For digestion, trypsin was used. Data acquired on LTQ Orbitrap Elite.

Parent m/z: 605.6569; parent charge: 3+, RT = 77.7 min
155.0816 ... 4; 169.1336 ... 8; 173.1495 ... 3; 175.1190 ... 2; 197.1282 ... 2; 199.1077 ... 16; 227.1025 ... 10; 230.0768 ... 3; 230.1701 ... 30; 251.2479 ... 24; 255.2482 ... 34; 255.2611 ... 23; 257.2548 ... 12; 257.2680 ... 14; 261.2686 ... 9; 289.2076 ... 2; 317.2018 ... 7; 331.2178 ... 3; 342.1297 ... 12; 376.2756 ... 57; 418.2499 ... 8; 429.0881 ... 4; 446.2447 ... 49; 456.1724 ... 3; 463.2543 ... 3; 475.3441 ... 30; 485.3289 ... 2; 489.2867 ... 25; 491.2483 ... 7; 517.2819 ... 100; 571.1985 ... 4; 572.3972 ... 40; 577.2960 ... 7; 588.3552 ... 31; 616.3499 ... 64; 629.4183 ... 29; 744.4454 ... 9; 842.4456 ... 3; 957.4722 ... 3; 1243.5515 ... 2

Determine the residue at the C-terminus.
Lysine, K.

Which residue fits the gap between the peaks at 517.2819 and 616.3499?
The interval measures 99.0680 and matches valine (V), residue mass 99.0684.

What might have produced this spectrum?
(+229.16)-SEAVPEDNDGPVK(+229.16)
Chance of being right: 0.99

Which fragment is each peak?
376.2756 = y1, 475.3441 = y2, 572.3972 = y3, 629.4183 = y4, 744.4454 = y5, 317.2018 = b1, 446.2447 = b2, 517.2819 = b3, 616.3499 = b4, 842.4456 = b6, 957.4722 = b7, 289.2076 = a1, 418.2499 = a2, 489.2867 = a3, 588.3552 = a4, 155.0816 = internal GP, 169.1336 = internal VP-CO, 197.1282 = internal VP, 199.1077 = internal PE-CO, 227.1025 = internal PE, 230.0768 = internal DN, 342.1297 = internal PED, 456.1724 = internal PEDN, 571.1985 = internal PEDND, 230.1701 = intact tag

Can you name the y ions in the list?
y1, y2, y3, y4 and y5.

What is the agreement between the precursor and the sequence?
Calc. m/z 605.6561, error +1.4 ppm.

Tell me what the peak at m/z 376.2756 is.
m/z 376.2756 = y1; the last residue (K), charge 1+.